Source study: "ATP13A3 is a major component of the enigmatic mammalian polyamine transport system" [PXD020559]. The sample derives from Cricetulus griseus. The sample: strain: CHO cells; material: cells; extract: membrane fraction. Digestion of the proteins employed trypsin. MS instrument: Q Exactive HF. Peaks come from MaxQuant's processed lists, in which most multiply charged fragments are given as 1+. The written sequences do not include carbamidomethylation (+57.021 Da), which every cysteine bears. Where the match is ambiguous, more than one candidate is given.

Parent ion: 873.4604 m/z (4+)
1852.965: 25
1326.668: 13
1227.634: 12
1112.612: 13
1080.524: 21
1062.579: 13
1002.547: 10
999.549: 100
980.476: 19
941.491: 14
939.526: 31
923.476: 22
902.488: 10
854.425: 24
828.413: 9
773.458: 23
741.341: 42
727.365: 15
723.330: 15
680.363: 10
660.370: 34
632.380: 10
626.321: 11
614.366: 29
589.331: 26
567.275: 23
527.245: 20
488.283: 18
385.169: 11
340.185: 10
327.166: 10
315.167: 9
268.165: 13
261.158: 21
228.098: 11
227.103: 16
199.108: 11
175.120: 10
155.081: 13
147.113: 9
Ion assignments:
| m/z | ion |
|---|---|
| 147.11 | y1+ |
| 155.08 | PG internal |
| 199.11 | PT internal |
| 227.10 | PE internal |
| 261.16 | y3+ |
| 268.17 | LPG internal |
| 315.17 | GISG internal |
| 340.19 | LPE internal |
| 488.28 | y6+ |
| 527.25 | PGISGD internal |
| 589.33 | y7+ |
| 660.37 | y8+ |
| 727.37 | b8+ |
| 773.46 | y9+ |
| 828.41 | b9+ |
| 902.49 | y10+ |
| 923.48 | b10-H2O+ |
| 941.49 | b10+ |
| 999.55 | y11+ |
| 1112.61 | y12+ |
| 1227.63 | y13+ |
| 1852.97 | y20+ |
Top hit: GEGVGIDVTLPTGEVTLPGISGDVDLPEIATGGLGGK (prob. 90%)
Precursor mass error: +1.0 ppm; Explained intensity: 59%; Precursor neutral mass: 3489.812 Da